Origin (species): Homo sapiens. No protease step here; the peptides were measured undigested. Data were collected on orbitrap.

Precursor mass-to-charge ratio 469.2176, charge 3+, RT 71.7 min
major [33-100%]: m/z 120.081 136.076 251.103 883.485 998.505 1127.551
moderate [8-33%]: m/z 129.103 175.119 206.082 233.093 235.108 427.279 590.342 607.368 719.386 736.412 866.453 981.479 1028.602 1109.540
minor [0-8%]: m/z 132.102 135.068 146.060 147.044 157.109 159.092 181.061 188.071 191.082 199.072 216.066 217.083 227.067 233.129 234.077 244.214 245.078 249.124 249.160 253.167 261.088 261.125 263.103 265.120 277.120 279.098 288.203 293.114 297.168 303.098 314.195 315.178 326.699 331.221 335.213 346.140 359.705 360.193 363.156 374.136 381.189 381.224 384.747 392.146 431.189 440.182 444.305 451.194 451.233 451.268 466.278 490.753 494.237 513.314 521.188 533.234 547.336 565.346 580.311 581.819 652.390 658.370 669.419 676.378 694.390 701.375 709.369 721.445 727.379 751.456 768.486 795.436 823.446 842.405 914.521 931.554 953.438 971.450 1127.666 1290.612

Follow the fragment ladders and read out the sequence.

Precursor m/z 469.2176 at 3+ works out to 1404.631 Da neutral mass.

y ions read from the C-terminal end; the starting point is water plus a proton (19.018):
y1 175.119: +156.101 = R
y2 331.221: +156.102 = R
y3 444.305: +113.084 = L/I
y4 607.368: +163.063 = Y
y5 736.412: +129.044 = E
y6 883.485: +147.073 = F
y7 998.505: +115.020 = D
y8 1127.551: +129.046 = E
y9 1290.612: +163.061 = Y
Delta mass, final y ion to intact peptide (MH+): 115.03 = D

The matched sequence, DYEDFEYIRR, has a theoretical mass of 1404.631 Da. The steps do not tell L from I, so the letters chosen there are not shown by the ladders.

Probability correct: 99%
Assignments: 175.119 = y1+, 331.221 = y2+, 444.305 = y3+, 607.368 = y4+, 736.412 = y5+, 883.485 = y6+, 998.505 = y7+, 1127.551 = y8+, 1290.612 = y9+, 279.098 = b2+, 157.109 = y1-H2O+, 314.195 = y2-NH3+, 427.279 = y3-NH3+, 590.342 = y4-NH3+, 719.386 = y5-NH3+, 359.705 = y5-H2O++, 360.193 = y5-NH3++, 866.453 = y6-NH3+, 981.479 = y7-NH3+, 490.753 = y7-H2O++, 1109.540 = y8-H2O+, 261.088 = b2-H2O+, 251.103 = a2+, 217.083 = ED-CO internal, 227.067 = ED-H2O internal, 235.108 = DF-CO internal, 245.078 = ED internal, 249.124 = FE-CO internal, 263.103 = DF internal, 265.120 = YE-CO internal, 277.120 = FE internal, 293.114 = YE internal, 374.136 = EDF-H2O internal, 392.146 = EDF internal, 440.182 = FEY internal, 521.188 = EDFE internal, 120.081 = Imm-F, 136.076 = Imm-Y
Looks chimeric with: DYVPYVPLRQR [z=3] - 669.419 = y5+, 768.486 = y6+, 931.554 = y7+, 1028.602 = y8+, 1127.666 = y9+